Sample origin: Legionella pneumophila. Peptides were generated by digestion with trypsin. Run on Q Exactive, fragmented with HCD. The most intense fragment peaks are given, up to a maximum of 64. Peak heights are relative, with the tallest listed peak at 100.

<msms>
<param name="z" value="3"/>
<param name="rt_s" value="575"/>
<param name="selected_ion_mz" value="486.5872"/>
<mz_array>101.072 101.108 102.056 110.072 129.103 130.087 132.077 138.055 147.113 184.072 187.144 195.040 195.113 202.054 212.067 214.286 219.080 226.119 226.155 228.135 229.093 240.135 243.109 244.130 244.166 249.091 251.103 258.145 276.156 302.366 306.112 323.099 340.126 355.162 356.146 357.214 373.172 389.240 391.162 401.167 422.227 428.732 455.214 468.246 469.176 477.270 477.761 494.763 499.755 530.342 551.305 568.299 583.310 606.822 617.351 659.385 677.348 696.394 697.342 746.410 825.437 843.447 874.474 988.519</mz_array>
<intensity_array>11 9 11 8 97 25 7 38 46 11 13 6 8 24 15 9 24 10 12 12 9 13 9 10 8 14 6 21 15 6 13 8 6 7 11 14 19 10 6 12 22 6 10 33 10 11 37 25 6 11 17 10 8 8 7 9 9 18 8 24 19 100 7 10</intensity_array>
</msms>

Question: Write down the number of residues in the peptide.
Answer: Number of residues: 12.

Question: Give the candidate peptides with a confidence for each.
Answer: NNQINQSENLRK (near certain, 99%)

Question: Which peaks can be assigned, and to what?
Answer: y1 = 147.113, y4 = 530.342, y5 = 659.385, y6 = 746.410, y7 = 874.474, y8 = 988.519, y8++ = 494.763, y9++ = 551.305, b2 = 229.093, y1-H2O = 129.103, y1-NH3 = 130.087, y7-H2O++ = 428.732, y10-NH3++ = 606.822, b2-NH3 = 212.067, b3-NH3 = 340.126, imm(Q) = 101.072, imm(K) = 101.108, imm(E) = 102.056